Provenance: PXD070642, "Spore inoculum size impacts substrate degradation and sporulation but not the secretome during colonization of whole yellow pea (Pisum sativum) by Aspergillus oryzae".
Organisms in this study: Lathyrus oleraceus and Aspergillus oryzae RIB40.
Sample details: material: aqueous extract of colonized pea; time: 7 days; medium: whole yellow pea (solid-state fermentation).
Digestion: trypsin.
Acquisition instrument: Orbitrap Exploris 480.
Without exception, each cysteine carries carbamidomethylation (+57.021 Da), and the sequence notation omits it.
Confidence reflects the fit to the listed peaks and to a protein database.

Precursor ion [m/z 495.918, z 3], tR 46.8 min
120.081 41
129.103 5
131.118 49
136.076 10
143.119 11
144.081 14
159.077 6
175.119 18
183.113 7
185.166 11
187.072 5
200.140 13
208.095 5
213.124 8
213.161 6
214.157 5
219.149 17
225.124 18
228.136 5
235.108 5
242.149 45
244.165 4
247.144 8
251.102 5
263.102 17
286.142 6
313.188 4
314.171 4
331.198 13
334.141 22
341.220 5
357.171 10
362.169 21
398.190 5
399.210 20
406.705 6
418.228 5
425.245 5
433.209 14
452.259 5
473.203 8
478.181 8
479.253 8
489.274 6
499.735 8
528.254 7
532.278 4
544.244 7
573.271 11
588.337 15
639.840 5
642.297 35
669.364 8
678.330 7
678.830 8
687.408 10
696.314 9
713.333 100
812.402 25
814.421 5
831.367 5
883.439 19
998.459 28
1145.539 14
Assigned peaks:
175.119,y(1) +R
399.210,y(3) +SH
528.254,y(4) +E
642.297,y(5) +N
713.333,y(6) +A
357.171,y(6)^2
812.402,y(7) +V
406.705,y(7)^2
883.439,y(8) +A
998.459,y(9) +D
499.735,y(9)^2
1145.539,y(10) +F
573.271,y(10)^2
242.149,b(2) +LQ
341.220,b(3) +V
398.190,y(7)-NH3^2
225.124,b(2)-NH3
214.157,a(2)
159.077,internal DA-CO
187.072,internal DA
200.140,internal QV-CO
219.149,internal VF-CO
228.136,internal QV
235.108,internal FD-CO
247.144,internal VF
263.102,internal FD
286.142,internal DAV
334.141,internal FDA
362.169,internal VFD
433.209,internal VFDA
120.081,Imm-F
Possible sequences:
  LQVFDAVANESHR (high)
PTMs: none; Calculated mass: 1484.7372 Da; Source protein: DNA, SC012 (AO090012000046, Q2UDS8); Taxon: Aspergillus oryzae; Residues the ladder does not order: L1-Q2, S11-H12